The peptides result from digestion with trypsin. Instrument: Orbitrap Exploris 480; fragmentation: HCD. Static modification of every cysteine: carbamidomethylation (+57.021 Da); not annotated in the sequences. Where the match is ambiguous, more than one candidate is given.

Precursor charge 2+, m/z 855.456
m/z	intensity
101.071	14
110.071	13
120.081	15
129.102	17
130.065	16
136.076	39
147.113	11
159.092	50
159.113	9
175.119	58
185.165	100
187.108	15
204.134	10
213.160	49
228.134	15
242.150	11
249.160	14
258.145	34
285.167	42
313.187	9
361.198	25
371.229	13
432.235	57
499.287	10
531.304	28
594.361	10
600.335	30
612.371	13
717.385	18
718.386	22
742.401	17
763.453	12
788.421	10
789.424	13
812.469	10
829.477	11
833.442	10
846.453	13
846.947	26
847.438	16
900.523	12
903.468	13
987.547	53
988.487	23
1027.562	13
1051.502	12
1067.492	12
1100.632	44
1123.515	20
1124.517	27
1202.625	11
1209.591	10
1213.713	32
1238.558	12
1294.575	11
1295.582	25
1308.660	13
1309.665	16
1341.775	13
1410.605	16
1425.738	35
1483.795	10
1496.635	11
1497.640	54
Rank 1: AGRPTAEYLSYVLNR [0.90]
PTMs: none
Chemical formula: C76H120N22O23
Matched intensity: 20%
Cleavages seen: 5 of 14
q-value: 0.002
Source protein: Protein translocase subunit SecY (secY, A0A2A2UI72)
Protein positions: 359-373
Neutral mass: 1708.897 Da
Residues the ladder does not order: A1-R3, P4-E7, Y8-Y11, L13-N14
Peak identities: y1 175.12, b3 285.17, Imm-Y 136.08, y12 1425.74, p-NH3^2 846.95, b12 isotope 1309.67, a2 101.07, p-H2O^2 846.45, b12 1308.66, y8 1027.56, b11 1209.59